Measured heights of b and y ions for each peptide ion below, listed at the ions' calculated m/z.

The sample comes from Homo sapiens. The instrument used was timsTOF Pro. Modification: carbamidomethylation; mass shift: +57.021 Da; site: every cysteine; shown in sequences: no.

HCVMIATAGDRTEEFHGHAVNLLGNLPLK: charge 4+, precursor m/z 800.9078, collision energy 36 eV
298.097  0.70 = b2
357.250  0.74 = y3
397.165  0.12 = b3
528.206  0.37 = b4
641.290  0.40 = b5
641.398  0.21 = y6
644.890  0.54 = y12^2
673.401  0.50 = y13^2
712.327  0.28 = b6
721.829  0.26 = b13^2
741.931  0.89 = y14^2
754.482  0.10 = y7
786.351  0.18 = b14^2
813.375  0.28 = b7
859.885  0.43 = b15^2
867.566  0.38 = y8
884.412  0.78 = b8
956.925  0.64 = b17^2
981.609  0.11 = y9
995.031  0.45 = y18^2
1060.973  0.52 = b19^2
1080.678  1.00 = y10
1110.507  0.37 = b20^2
1245.148  0.35 = y23^2
1280.667  0.45 = y24^2
1366.145  0.83 = b25^2

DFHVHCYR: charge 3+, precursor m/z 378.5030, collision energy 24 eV
318.140  0.72 = y4^2
318.648  0.93 = b5^2
338.182  0.26 = y2
398.663  0.75 = b6^2
400.162  0.08 = b3
436.203  0.48 = y6^2
498.213  0.67 = y3
635.272  1.00 = y4
636.289  0.71 = b5
734.340  0.43 = y5

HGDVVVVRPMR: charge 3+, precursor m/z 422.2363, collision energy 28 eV
202.110  0.42 = y3^2
310.115  0.64 = b3
403.212  0.95 = y3
409.183  0.33 = b4
428.763  0.18 = y7^2
478.297  0.62 = y8^2
508.251  0.39 = b5
535.811  0.43 = y9^2
559.313  0.31 = y4
564.321  0.46 = y10^2
607.320  1.00 = b6
658.382  0.54 = y5
706.388  0.39 = b7
757.450  0.35 = y6
856.519  0.46 = y7